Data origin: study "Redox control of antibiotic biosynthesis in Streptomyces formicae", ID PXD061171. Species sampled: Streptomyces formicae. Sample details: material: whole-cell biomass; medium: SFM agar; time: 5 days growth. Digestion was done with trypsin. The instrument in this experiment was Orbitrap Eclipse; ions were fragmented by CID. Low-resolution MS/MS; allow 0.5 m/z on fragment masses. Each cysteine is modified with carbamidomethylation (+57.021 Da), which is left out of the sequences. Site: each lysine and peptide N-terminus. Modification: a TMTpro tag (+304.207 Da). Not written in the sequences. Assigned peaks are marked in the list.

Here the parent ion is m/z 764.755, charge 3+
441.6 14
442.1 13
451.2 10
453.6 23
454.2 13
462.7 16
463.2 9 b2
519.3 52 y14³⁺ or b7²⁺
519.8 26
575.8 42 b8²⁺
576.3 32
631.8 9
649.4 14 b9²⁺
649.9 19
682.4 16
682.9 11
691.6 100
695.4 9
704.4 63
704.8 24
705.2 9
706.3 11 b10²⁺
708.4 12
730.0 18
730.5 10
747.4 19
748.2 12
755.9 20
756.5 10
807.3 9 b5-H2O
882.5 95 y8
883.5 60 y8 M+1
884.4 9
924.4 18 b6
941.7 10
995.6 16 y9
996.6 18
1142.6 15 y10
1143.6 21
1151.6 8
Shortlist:
* TGDCSVLLFLPVAHVFGR, probable
Molecular formula: C99[13C]7H167N25[15N]2O27S | Theoretical neutral mass: 2291.2421 Da | Explained intensity: 37% | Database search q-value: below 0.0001 | Neutral mass: 2291.243 Da | Order not fixed by the main ion series: T1-G2, D3-V6, P11-R18